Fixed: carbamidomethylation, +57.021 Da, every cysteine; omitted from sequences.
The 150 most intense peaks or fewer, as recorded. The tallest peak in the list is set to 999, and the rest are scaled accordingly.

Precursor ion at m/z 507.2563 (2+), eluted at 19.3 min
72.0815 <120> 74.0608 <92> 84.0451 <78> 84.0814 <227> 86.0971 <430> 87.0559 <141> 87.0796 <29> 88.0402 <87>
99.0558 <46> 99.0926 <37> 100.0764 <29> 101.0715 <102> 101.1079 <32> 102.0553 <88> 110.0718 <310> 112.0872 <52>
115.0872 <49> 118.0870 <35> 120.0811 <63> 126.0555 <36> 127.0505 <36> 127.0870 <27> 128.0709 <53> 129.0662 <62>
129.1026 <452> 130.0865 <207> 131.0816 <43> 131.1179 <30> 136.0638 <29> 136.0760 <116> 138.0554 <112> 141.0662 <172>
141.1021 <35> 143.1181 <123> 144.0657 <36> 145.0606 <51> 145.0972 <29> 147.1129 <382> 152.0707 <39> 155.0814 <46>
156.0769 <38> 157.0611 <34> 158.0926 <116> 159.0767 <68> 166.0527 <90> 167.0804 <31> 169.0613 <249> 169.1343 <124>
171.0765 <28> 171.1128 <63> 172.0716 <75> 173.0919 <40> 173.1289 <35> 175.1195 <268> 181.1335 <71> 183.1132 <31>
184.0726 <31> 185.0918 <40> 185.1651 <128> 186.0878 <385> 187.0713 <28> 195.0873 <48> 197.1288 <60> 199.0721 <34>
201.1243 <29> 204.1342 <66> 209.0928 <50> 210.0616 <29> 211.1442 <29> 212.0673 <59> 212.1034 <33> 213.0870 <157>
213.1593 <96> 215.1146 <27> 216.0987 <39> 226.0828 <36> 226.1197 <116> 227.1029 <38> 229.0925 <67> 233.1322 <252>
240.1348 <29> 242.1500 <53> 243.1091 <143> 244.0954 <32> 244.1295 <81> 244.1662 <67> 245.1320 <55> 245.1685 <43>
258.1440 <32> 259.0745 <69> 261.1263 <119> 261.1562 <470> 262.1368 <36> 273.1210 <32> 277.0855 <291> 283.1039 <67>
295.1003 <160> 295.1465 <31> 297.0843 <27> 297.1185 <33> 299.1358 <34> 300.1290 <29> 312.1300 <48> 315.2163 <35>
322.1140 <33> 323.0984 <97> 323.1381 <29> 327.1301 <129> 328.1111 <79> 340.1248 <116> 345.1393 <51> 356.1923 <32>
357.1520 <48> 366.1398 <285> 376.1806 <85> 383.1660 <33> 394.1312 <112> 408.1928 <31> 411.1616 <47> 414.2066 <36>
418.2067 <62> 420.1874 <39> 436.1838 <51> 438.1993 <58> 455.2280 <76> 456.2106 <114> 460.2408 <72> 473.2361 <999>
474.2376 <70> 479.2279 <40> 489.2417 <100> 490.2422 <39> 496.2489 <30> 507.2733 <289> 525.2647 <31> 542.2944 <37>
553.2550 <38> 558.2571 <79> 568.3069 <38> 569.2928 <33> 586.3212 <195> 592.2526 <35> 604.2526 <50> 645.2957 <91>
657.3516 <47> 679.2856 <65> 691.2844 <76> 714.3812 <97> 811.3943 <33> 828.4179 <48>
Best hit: ANNGALPDNK
Match confidence: 0.99
Mods: none
Elemental formula: C41H68N14O16
Theoretical neutral mass: 1012.4938 Da
Explained intensity: 42%
Bonds covered: 8 of 9
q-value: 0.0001
Protein's organism: Caenorhabditis elegans
Order not shown by the fragments: A1-N2
Explained peaks: 84.0814 [immonium K-NH3]; 86.0971 [immonium L/I]; 87.0559 [immonium N]; 88.0402 [immonium D]; 101.1079 [immonium K]; 129.1026 [y1-H2O]; 130.0865 [y1-NH3]; 147.1129 [y1]; 158.0926 [a2]; 169.0613 [b2-NH3]; 186.0878 [b2]; 242.1500 [int(GAL)]; 243.1091 [int(NGA)]; 244.1295 [y2-NH3]; 261.1562 [y2]; 283.1039 [b3-NH3]; 300.1290 [b3]; 327.1301 [int(PDN)]; 340.1248 [b4-NH3]; 356.1923 [int(NGAL)]; 357.1520 [b4]; 376.1806 [y3]; 411.1616 [b5-NH3]; 455.2280 [y4-H2O]; 456.2106 [y4-NH3]; 473.2361 [y4]; 474.2376 [y4 iso1]; 568.3069 [y5-H2O]; 569.2928 [y5-NH3]; 586.3212 [y5]; 657.3516 [y6]; 714.3812 [y7]; 811.3943 [y8-NH3]; 828.4179 [y8]

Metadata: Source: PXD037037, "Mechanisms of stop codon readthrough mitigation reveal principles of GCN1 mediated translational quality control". Species listed for the study: Caenorhabditis elegans and Homo sapiens. The protein sample was treated with trypsin for digestion. Note that the data were acquired on Q Exactive HF with HCD fragmentation.